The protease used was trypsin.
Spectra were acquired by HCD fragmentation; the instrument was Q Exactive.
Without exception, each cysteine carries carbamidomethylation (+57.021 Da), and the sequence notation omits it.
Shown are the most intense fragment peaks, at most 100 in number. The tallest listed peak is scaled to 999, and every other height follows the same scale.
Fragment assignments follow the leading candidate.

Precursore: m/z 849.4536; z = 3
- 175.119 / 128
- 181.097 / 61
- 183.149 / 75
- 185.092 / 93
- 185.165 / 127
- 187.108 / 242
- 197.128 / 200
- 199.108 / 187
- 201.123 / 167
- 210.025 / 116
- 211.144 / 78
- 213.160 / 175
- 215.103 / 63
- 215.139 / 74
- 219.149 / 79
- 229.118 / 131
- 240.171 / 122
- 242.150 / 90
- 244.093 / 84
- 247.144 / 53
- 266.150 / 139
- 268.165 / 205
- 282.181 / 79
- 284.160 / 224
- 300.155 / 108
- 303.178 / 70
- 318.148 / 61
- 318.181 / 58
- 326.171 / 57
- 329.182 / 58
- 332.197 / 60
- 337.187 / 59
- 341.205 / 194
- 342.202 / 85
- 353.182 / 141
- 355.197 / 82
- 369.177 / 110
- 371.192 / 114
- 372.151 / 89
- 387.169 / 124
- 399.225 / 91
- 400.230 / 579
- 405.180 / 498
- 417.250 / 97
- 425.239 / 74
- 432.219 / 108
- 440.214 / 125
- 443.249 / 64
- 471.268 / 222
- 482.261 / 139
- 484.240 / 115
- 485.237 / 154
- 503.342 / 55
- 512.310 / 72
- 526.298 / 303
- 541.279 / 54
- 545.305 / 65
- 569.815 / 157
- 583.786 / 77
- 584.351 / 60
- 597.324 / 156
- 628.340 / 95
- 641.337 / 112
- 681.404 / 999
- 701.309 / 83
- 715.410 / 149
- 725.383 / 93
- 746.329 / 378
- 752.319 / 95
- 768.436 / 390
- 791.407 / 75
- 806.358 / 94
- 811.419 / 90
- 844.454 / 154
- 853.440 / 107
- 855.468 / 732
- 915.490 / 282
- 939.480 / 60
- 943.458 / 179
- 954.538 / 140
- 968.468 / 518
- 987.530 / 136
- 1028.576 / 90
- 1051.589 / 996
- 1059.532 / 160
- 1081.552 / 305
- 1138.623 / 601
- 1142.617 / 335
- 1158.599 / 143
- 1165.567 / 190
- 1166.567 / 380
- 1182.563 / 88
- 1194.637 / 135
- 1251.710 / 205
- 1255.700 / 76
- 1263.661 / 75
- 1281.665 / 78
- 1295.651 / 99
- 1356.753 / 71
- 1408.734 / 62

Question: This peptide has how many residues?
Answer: 26 residues.

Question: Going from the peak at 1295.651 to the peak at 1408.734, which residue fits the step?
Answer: For a gap of 113.083, the match is leucine or isoleucine (L/I), with residue mass 113.084.

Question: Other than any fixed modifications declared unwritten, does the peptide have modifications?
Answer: No reportable modification.

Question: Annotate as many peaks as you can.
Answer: y1 = 175.119, y3 = 303.178, y4 = 400.230, y5 = 471.268, y6 = 584.351, y7 = 681.404, y7²⁺ = 341.205, y8 = 768.436, y9 = 855.468, y10 = 954.538, y11 = 1051.589, y11²⁺ = 526.298, y12 = 1138.623, y12²⁺ = 569.815, y13 = 1251.710, b2 = 215.103, b4 = 369.177, b5 = 482.261, b8 = 811.419, b10 = 939.480, b12 = 1182.563, b13 = 1295.651, b14 = 1408.734, a2 = 187.108, a3 = 284.160, int(PL-CO) = 183.149, int(SP) = 185.092, int(VP) = 197.128, int(IS) = 201.123, int(PL) = 211.144, int(DI) = 229.118, int(LGA) = 242.150, int(QD) = 244.093, int(PGI) = 268.165, int(PLA) = 282.181, int(ELG) = 300.155, int(DII) = 342.202, int(PGIS) = 355.197, int(ELGA) = 371.192, int(GAQD) = 372.151, int(ISEL) = 443.249, int(PGISE) = 484.240, int(PGISEL) = 597.324

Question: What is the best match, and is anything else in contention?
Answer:
* DVPGISELGAQDIISPVSSPLAPAGR [high, 99%]